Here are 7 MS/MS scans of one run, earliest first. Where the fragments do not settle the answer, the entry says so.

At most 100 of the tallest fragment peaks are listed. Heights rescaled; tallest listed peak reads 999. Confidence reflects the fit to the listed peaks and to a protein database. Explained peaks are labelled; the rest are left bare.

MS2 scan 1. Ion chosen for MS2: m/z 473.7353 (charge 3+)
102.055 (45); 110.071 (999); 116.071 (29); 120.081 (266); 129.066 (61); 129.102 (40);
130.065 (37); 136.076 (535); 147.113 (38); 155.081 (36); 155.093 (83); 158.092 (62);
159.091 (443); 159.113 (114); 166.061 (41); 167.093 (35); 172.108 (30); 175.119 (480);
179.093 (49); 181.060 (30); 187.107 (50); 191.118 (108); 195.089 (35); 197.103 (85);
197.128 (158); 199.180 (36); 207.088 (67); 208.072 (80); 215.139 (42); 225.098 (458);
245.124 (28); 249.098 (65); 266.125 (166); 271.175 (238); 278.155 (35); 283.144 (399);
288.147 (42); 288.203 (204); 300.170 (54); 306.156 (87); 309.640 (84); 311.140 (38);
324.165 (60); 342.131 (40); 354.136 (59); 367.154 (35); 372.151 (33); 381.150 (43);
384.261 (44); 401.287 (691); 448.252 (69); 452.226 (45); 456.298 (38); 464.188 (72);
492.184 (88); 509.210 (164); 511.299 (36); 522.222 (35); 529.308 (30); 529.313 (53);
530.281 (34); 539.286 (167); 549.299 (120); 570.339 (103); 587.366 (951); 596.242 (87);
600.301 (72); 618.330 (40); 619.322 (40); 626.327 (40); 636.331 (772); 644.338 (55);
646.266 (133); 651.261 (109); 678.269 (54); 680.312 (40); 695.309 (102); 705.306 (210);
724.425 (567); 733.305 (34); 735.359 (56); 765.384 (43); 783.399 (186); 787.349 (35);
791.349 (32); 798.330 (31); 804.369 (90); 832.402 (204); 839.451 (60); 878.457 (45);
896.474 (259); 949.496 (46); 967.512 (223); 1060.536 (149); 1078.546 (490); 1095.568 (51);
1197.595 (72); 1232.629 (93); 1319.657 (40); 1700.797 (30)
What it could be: no peptide assigned
Several fragments fit a peptide of similar m/z: VSHQAGDHWLIR/3 at m/z 473.58, with y1 175.119, b2 187.107, y2 288.203, b3 324.165, y3 401.287, b4 452.226, y4 587.366, b7 695.309, y5 724.425, y6 839.451, y7 896.474, y8 967.512, y9 1095.568, y10 1232.629, y11 1319.657

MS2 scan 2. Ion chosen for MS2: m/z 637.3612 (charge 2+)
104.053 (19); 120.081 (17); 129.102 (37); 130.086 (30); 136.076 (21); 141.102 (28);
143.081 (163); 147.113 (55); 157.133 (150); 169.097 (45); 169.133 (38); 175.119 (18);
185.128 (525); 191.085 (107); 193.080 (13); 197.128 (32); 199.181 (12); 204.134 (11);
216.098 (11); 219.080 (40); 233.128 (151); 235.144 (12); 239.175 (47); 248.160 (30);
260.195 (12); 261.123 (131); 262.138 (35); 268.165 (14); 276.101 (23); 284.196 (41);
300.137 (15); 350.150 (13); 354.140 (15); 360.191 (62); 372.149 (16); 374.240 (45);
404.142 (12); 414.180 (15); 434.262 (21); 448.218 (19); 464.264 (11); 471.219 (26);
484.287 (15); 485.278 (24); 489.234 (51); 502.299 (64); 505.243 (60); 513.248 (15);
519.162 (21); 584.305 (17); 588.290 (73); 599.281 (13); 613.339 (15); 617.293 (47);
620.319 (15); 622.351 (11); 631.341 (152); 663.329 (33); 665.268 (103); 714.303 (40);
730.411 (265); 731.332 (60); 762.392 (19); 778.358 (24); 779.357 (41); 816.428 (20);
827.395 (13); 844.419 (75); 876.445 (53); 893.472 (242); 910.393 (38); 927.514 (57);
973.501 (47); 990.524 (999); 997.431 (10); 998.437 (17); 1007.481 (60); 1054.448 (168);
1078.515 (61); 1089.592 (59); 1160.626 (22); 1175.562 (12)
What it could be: no reliable match

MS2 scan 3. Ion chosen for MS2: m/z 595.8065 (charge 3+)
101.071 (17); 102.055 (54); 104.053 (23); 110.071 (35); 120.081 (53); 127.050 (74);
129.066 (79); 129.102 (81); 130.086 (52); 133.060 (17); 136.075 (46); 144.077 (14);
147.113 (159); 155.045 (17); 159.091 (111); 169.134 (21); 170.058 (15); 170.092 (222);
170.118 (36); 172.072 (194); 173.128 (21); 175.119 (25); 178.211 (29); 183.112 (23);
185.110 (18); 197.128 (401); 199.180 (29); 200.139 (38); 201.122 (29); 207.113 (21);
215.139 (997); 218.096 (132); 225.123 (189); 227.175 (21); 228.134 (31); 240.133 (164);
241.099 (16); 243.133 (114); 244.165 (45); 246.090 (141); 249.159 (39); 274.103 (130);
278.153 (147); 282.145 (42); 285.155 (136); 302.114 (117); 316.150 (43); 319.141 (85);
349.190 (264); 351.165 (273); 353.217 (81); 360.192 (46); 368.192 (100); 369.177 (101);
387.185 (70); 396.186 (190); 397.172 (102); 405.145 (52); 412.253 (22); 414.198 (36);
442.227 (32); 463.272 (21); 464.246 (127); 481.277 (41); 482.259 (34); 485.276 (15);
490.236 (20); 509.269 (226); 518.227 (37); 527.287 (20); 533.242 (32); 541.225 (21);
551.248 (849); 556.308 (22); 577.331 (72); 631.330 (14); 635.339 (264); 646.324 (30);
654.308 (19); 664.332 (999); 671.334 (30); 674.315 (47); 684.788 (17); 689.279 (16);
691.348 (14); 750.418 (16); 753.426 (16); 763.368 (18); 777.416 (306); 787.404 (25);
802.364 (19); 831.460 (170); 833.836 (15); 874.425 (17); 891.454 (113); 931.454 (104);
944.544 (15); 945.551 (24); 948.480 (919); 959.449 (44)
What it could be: no reliable match

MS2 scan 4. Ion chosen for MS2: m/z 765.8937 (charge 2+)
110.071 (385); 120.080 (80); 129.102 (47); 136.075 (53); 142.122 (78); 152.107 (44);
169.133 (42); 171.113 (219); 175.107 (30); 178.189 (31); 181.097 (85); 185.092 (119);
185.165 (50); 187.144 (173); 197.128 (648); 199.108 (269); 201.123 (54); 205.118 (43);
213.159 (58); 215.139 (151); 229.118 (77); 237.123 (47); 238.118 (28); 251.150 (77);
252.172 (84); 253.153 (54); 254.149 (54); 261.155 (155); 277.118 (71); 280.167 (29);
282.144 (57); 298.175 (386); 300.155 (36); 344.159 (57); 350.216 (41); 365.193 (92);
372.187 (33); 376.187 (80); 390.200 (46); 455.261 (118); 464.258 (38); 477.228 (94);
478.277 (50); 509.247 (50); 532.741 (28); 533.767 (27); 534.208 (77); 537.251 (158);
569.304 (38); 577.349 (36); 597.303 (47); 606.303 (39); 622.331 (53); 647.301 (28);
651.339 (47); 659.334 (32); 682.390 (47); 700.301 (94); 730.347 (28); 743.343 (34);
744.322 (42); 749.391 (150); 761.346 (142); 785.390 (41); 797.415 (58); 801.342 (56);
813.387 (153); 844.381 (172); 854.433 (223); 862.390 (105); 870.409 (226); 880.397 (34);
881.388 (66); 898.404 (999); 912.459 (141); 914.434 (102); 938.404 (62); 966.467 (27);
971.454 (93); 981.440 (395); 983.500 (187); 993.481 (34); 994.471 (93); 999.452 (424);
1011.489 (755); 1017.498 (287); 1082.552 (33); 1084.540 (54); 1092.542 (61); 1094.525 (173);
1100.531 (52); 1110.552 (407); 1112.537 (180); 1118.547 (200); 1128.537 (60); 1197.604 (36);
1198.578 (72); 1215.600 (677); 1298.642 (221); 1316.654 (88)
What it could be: unknown

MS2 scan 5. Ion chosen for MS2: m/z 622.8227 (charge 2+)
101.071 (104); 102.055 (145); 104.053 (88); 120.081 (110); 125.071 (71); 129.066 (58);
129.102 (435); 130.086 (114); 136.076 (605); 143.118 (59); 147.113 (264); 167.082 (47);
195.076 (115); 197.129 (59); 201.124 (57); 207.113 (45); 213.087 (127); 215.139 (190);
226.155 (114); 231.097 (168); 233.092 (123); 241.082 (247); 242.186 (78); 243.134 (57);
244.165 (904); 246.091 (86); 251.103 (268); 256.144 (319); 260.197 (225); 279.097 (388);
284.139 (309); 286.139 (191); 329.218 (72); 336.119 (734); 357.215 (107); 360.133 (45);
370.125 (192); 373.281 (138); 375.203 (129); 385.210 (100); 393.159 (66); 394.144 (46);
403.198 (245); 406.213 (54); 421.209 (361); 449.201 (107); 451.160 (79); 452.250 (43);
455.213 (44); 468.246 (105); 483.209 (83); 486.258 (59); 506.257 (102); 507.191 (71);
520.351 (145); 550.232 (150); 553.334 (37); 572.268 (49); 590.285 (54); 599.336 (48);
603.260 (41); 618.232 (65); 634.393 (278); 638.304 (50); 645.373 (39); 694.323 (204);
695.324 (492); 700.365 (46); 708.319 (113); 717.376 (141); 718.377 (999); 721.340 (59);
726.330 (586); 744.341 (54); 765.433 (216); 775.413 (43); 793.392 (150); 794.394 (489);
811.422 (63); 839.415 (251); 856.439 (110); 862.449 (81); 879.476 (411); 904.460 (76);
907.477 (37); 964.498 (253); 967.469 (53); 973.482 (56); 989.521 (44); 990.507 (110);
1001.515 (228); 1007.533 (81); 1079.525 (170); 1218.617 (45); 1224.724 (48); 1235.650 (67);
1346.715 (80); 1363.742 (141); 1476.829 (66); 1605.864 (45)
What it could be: no reliable match
Several fragments fit a peptide of similar m/z: YDGLVGMFDPK/2 at m/z 621.30, with y1 147.113, y2 244.165, b2 279.097, b3 336.119, b4 449.201, y4 506.257, y6 694.323, y7 793.392

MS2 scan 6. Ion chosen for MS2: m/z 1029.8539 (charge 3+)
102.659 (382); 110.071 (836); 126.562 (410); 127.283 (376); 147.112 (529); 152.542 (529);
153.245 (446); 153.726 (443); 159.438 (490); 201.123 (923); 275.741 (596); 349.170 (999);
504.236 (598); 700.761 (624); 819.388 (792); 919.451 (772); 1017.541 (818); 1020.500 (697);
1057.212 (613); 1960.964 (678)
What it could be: unassigned

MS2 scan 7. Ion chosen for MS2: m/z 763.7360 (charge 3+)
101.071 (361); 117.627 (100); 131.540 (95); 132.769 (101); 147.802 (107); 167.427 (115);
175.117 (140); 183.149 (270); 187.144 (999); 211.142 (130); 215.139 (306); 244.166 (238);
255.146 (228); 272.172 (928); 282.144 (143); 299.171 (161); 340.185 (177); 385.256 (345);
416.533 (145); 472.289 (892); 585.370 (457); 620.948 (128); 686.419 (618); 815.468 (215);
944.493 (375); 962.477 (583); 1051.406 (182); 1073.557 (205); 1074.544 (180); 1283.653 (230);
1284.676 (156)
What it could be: unassigned

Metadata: Experimental condition: material: cells. Proteins were digested with trypsin. Mass spectrometer: Orbitrap Fusion Lumos.